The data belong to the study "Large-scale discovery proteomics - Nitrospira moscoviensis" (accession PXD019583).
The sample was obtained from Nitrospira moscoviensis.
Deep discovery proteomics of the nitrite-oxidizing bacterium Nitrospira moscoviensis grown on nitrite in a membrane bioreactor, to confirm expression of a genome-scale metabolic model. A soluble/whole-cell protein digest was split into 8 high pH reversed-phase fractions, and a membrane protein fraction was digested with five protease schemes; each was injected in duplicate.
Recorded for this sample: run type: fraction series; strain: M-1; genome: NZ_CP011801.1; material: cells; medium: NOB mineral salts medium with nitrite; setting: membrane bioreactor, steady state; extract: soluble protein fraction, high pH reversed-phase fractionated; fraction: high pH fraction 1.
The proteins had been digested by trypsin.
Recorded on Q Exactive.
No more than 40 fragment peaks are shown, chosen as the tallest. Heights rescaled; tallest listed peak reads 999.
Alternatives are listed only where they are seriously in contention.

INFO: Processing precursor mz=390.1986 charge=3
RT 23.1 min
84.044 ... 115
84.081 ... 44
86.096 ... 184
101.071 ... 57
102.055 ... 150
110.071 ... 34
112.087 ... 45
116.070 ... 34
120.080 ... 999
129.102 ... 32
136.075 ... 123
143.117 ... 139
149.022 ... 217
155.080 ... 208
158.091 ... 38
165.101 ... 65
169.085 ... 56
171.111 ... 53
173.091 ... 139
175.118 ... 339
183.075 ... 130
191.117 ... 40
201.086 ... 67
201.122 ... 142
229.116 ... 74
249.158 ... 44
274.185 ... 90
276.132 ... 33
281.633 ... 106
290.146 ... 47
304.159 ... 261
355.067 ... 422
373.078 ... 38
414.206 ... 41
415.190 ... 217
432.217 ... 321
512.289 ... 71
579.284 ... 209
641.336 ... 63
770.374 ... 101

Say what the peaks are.
* 175.118 = y1
* 512.289 = y4
* 641.336 = y5
* 770.374 = y6
* 229.116 = b2
* 158.091 = y1-NH3
* 201.122 = a2
* 84.044 = immonium E-H2O
* 86.096 = immonium L/I
* 102.055 = immonium E
* 110.071 = immonium H
* 112.087 = immonium R-NH3

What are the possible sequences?
VEAVEESLHR (probable)